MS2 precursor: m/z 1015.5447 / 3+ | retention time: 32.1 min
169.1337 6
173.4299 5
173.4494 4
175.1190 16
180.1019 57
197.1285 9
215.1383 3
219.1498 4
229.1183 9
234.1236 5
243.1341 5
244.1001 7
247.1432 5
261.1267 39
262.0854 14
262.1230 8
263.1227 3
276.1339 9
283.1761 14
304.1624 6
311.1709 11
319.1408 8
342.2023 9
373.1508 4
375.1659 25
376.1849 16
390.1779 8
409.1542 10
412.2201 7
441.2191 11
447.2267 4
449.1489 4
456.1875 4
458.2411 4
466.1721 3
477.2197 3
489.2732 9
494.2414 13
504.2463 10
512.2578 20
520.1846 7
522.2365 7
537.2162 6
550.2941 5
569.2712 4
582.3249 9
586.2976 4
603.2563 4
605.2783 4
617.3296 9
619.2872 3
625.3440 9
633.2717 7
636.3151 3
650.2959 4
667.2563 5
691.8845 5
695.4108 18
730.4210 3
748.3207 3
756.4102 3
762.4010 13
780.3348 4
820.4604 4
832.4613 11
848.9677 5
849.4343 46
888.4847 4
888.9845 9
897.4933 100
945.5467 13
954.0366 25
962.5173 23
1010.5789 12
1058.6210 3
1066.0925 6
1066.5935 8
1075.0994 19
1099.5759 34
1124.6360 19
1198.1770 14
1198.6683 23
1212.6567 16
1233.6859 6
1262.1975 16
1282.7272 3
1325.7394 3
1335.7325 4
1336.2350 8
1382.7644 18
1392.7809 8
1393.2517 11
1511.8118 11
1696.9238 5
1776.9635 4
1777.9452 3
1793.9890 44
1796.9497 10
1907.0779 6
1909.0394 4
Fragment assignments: 175.12 y1 +R; 304.16 y2 +E; 441.22 y3 +H; 512.26 y4 +A; 625.34 y5 +I; 762.40 y6 +H; 849.43 y7 +S; 962.52 y8 +I; 1099.58 y9 +H; 550.29 y9 2+; 1212.66 y10 +L; 1325.74 y11 +L; 1382.76 y12 +G; 691.88 y12 2+; 1511.81 y13 +E; 756.41 y13 2+; 820.46 y14 2+ +K; 1696.92 y15 +G; 848.97 y15 2+; 1793.99 y16 +P; 897.49 y16 2+; 1907.08 y17 +L; 954.04 y17 2+; 1010.58 y18 2+ +I; 1075.10 y19 2+ +E; 1124.64 y20 2+ +V; 1198.18 y21 2+ +F; 1233.69 y22 2+ +A; 1262.20 y23 2+ +G; 1335.73 y24 2+ +F; 261.13 b2 +IM(+15.99); 375.17 b3 +N; 522.24 b4 +F; 650.30 b6 +GA; 494.24 y4-H2O; 1776.96 y16-NH3; 888.48 y16-H2O 2+; 888.98 y16-NH3 2+; 1066.09 y19-H2O 2+; 1066.59 y19-NH3 2+; 197.13 b2-CH4SO; 311.17 b3-CH4SO; 458.24 b4-CH4SO; 586.30 b6-CH4SO; 633.27 b6-NH3; 780.33 b7-NH3; 215.14 internal EI-CO; 219.15 internal FV-CO; 229.12 internal VE; 243.13 internal EI; 247.14 internal FV; 262.09 internal M(+15.99)N; 276.13 internal FGA; 283.18 internal PGK; 319.14 internal NFG; 342.20 internal VEI; 376.18 internal FVE; 390.18 internal NFGA; 409.15 internal M(+15.99)NF; 412.22 internal PGKE; 447.23 internal AFVE; 489.27 internal FVEI; 582.32 internal PGKEGL; 1198.67 y21 2+ isotope; 1336.24 y24 2+ isotope
Plausible peptides: {"IM(+15.99)NFGAFVEILPGKEGLLHISHIAHER": "secure"}
Elemental formula: C139H218N38O37S; Calculated mass: 3043.6066 Da; Explained intensity: 77%; Backbone bonds with an ion: 25 of 26

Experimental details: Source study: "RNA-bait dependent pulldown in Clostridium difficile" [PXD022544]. Origin (species): Clostridioides difficile 630. Conditions of this sample: strain: 630; material: cell lysate; extract: RNA-bait pull-down eluate (streptavidin beads). Proteins were proteolysed with trypsin. Tandem mass spectra were obtained on Orbitrap Fusion by means of HCD fragmentation.